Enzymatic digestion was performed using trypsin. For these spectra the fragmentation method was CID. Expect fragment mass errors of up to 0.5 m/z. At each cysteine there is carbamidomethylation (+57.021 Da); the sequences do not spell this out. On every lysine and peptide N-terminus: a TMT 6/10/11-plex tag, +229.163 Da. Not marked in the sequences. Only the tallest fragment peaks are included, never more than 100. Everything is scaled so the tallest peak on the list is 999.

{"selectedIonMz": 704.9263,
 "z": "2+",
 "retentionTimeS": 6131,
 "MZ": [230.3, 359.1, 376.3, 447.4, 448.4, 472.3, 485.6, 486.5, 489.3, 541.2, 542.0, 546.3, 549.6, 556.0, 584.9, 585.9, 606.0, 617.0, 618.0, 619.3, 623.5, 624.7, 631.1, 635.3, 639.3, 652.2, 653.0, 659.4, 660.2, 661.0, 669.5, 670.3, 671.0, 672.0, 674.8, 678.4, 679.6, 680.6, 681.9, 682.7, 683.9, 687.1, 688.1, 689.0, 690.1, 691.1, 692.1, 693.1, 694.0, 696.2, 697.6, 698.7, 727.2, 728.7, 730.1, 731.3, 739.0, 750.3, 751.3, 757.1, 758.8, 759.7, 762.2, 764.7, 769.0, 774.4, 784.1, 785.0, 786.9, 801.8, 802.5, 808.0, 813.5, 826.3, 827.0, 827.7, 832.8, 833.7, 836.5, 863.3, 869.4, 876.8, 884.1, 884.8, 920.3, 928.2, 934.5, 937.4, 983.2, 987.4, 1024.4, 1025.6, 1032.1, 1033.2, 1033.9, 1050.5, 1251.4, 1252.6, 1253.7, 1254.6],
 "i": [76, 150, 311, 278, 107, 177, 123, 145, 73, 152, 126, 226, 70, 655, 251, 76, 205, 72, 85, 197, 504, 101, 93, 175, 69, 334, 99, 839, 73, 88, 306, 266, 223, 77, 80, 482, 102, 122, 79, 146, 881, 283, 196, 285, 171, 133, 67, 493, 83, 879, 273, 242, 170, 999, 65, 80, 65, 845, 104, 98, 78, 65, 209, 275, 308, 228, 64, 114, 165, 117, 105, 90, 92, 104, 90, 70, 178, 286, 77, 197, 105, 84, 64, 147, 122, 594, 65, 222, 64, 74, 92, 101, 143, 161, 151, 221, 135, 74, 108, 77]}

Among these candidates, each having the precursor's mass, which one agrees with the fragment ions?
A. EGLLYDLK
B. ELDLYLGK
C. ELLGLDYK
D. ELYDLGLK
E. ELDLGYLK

D, which is ELYDLGLK. Matching the b and y ions to the spectrum gives 6 for A, 8 for B, 6 for C, 14 for D and 10 for E.

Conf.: confident, 99%
Fragment assignments: 359.1 -> b(1), 376.3 -> y(1), 472.3 -> b(2) or y(2)-NH3, 489.3 -> y(2), 546.3 -> y(3), 635.3 -> b(3), 659.4 -> y(4), 696.2 -> prec-H2O^2+, 750.3 -> b(4), 751.3 -> b(4) 13C, 774.4 -> y(5), 920.3 -> b(6), 937.4 -> y(6), 1050.5 -> y(7)